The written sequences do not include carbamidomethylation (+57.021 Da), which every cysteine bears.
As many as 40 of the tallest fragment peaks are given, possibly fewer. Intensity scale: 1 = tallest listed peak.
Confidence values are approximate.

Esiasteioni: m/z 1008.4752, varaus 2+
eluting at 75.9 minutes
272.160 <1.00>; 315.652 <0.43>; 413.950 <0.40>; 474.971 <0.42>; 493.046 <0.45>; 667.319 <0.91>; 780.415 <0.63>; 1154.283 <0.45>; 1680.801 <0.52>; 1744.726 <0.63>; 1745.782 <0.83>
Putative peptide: TK(+42.01)PSDEEM(+15.99)LFIYGHYK (toss-up)
Explained peaks:
667.319 y5+
780.415 y6+
272.160 b2+
1680.801 y14-CH4SO+

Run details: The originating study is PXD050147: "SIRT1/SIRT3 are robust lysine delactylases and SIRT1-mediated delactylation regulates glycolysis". Organism(s): Homo sapiens. For digestion, trypsin was used. The instrument was Q Exactive HF, and the fragmentation method was HCD.